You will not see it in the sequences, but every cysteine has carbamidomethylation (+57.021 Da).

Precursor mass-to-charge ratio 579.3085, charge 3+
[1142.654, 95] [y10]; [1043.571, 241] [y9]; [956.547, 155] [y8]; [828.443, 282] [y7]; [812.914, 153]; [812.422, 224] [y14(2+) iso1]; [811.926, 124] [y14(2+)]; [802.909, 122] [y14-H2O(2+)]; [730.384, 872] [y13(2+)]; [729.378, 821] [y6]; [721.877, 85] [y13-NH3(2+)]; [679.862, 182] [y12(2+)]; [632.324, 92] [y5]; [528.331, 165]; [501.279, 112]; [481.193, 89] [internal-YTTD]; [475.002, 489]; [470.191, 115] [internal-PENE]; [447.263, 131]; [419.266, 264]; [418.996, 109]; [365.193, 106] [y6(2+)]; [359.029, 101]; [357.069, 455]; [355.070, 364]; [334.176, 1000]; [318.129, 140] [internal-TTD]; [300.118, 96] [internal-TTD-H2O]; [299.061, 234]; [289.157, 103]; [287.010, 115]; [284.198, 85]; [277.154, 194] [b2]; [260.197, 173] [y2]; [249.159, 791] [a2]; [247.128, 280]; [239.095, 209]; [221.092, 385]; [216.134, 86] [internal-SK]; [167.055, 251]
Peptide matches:
* IYTTDVSKVPENELK: 99%
PTMs: none
Molecular formula: C77H126N18O27
Share of listed intensity explained: 50%
Source protein: D-lactate dehydrogenase (ldhA, O66939)

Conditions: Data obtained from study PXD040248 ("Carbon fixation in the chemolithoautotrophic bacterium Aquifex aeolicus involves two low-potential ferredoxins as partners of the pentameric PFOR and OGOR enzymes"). Species of origin: Aquifex aeolicus. Conditions of this sample: strain: VF5; material: cells; medium: SME mineral medium with H2/CO2 and thiosulfate; time: late exponential phase; extract: soluble fraction. Cleaved with trypsin. Mass spectrometer Q Exactive, fragmentation HCD.